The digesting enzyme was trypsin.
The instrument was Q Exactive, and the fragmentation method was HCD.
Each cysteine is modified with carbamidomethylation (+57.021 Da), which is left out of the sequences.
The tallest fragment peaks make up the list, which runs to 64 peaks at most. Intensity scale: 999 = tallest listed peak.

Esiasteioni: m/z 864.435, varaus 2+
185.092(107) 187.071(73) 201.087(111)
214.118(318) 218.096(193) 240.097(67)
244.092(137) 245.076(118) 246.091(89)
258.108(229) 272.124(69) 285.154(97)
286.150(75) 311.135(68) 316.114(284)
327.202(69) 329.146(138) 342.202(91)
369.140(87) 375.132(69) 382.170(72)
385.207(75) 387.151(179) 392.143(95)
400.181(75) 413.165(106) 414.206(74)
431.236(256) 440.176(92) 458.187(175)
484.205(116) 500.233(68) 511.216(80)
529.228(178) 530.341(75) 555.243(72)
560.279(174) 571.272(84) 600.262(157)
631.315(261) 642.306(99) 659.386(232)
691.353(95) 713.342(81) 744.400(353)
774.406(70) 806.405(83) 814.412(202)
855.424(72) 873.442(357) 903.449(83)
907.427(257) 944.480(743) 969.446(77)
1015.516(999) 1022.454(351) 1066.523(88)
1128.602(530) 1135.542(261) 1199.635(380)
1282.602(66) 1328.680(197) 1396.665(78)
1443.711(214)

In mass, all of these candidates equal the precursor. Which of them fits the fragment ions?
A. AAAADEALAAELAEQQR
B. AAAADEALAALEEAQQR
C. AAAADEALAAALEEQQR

A, which is AAAADEALAAELAEQQR. Per candidate, the matched b and y ions number 18 for A, 16 for B and 16 for C.

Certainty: 0.99
Interpreted peaks:
ion	m/z
y3	431.236
y4	560.279
y5	631.315
y6	744.400
y7	873.442
y8	944.480
y9	1015.516
y10	1128.602
y11	1199.635
y12	1328.680
y13	1443.711
b3	214.118
b4	285.154
b5	400.181
b6	529.228
b7	600.262
b8	713.342
b10	855.424
y2-NH3	286.150
y3-NH3	414.206
b5-H2O	382.170
b6-H2O	511.216
internal-AD	187.071
internal-EA	201.087
internal-EQ-H2O	240.097
internal-DE	245.076
internal-EQ	258.108
internal-AAE	272.124
internal-AEQ-H2O	311.135
internal-ADE	316.114
internal-ALAA	327.202
internal-AEQ	329.146
internal-EALA	385.207
internal-AADE	387.151